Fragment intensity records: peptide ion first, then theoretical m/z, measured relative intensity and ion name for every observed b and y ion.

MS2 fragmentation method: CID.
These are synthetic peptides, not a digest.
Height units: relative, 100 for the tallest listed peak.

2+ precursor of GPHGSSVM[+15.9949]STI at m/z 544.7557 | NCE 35
233.1496 8 y2
292.1404 2 b3
320.1816 8 y3
349.1619 1 b4
385.1685 5 b8^2+
428.6845 2 b9^2+
436.1939 6 b5
467.2170 13 y4
479.2084 100 b10^2+
516.2449 1 y10^2+
523.2260 5 b6
566.2854 2 y5
622.2944 19 b7
653.3174 3 y6
740.3495 1 y7
769.3298 41 b8
797.3710 4 y8
856.3618 20 b9
934.4299 1 y9
957.4095 11 b10

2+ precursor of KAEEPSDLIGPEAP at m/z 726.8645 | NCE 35
316.1503 1 y3
329.1819 1 b3
379.1718 1 b7^2+
413.2031 5 y4
458.2245 5 b4
470.2245 14 y5
492.2558 2 b9^2+
520.7666 2 b10^2+
555.2773 4 b5
583.3086 6 y6
633.8143 12 b12^2+
642.3093 6 b6
669.3328 100 b13^2+
696.3926 19 y7
757.3363 4 b7
811.4196 2 y8
870.4203 8 b8
898.4517 1 y9
983.5044 33 b9
995.5044 7 y10
1040.5259 9 b10
1124.5470 1 y11
1137.5786 2 b11
1253.5896 1 y12
1266.6212 5 b12
1324.6267 1 y13
1337.6583 10 b13

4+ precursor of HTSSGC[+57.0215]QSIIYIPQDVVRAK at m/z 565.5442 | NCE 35
191.4675 1 y5^3+
207.0926 1 b4^2+
218.1499 1 y2
237.1634 1 y4^2+
239.1139 1 b2
315.6187 4 b6^2+
326.1459 1 b3
344.2110 1 y6^2+
374.2510 1 y3
379.6479 6 b7^2+
396.8960 1 y10^3+
408.2403 2 y7^2+
413.1779 2 b4
423.1640 20 b8^2+
434.5907 7 y11^3+
456.7667 20 y8^2+
472.2854 10 y12^3+
473.3195 5 y4
479.7060 32 b9^2+
501.2961 14 y13^3+
513.3087 11 y9^2+
536.2480 20 b10^2+
543.9823 10 y14^3+
572.3879 1 y5
594.8404 55 y10^2+
597.3258 4 y15^3+
616.3330 4 y16^3+
617.7797 7 b11^2+
630.2300 11 b6
645.3436 1 y17^3+
651.3824 100 y11^2+
674.3217 3 b12^2+
674.3543 3 y18^3+
681.3423 3 b18^3+
687.4148 6 y6
705.0214 2 b19^3+
707.9245 36 y12^2+
708.0369 36 y19^3+
722.8481 1 b13^2+
751.4405 32 y13^2+
758.2886 5 b7
786.8774 1 b14^2+
844.3909 1 b15^2+
845.3206 5 b8
893.9250 1 b16^2+
895.4851 1 y15^2+
912.5261 2 y8
943.4593 1 b17^2+
958.4047 6 b9
967.5118 1 y17^2+
1021.5098 1 b18^2+
1025.6102 1 y9
1061.5516 1 y19^2+
1071.4888 1 b10
1188.6736 1 y10

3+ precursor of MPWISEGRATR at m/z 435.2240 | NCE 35
175.1190 1 y1
229.1005 2 b2
252.1561 1 y4^2+
276.1666 1 y2
280.6668 20 y5^2+
345.1881 1 y6^2+
347.2037 1 y3
388.7041 16 y7^2+
415.1798 3 b3
445.2462 10 y8^2+
479.2342 1 b8^2+
503.3049 1 y4
514.7527 1 b9^2+
528.2639 1 b4
538.2858 31 y9^2+
560.3263 1 y5
565.2766 1 b10^2+
586.8122 100 y10^2+
615.2960 1 b5
689.3689 1 y6
744.3385 3 b6
776.4009 1 y7
957.4611 1 b8